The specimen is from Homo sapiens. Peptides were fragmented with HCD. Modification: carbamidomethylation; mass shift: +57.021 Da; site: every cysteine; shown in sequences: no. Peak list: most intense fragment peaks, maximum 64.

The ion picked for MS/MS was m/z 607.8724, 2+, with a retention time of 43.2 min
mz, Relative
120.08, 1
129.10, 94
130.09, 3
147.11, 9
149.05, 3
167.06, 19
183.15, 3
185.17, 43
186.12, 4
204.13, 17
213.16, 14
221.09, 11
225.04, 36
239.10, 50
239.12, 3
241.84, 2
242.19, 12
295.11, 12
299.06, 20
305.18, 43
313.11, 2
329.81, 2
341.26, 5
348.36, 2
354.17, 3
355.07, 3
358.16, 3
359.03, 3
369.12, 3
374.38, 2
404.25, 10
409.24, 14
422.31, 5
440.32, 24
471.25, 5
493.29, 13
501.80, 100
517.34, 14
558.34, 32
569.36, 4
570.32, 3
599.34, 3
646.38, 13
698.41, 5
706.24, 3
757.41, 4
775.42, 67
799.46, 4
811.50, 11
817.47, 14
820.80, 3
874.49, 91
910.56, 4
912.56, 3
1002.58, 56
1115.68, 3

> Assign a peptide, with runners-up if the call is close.
VLKVEELVTGK, 0.99

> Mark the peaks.
ion	m/z
y1-H2O	129.10
y1-NH3	130.09
y1	147.11
a2	185.17
y2-H2O	186.12
y2	204.13
b2	213.16
int(LK)	242.19
y3	305.18
b3	341.26
int(VEE)	358.16
y4	404.25
b4-H2O	422.31
b4	440.32
int(VEEL)	471.25
y9-NH3²⁺	493.29
y9²⁺	501.80
y5	517.34
y10²⁺	558.34
b5	569.36
y6	646.38
b6	698.41
y7-H2O	757.41
y7	775.42
b7	811.50
y8	874.49
b8	910.56
y9	1002.58
y10	1115.68

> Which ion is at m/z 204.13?
The identity of the m/z 204.13 peak is y2: the last 2 residues (GK), charge 1+.